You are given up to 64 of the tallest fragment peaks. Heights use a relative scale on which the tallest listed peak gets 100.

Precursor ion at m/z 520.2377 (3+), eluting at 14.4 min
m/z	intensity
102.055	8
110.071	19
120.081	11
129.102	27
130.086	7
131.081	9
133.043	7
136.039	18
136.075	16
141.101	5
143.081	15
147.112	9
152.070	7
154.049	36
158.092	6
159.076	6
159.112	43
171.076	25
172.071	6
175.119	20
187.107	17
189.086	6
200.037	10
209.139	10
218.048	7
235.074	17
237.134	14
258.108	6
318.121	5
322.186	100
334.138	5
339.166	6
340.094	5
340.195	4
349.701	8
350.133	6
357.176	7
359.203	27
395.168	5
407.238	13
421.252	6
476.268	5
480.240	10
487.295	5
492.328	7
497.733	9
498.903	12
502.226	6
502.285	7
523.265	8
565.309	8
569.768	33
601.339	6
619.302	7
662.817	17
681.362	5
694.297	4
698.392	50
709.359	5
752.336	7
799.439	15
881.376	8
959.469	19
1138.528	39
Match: no peptide assigned
Neutral mass: 1557.691 Da

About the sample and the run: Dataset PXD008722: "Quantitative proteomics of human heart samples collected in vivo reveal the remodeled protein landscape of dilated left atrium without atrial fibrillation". The material is from Homo sapiens. Protein cleavage by trypsin. The spectra come from Q Exactive, and fragmentation was by HCD.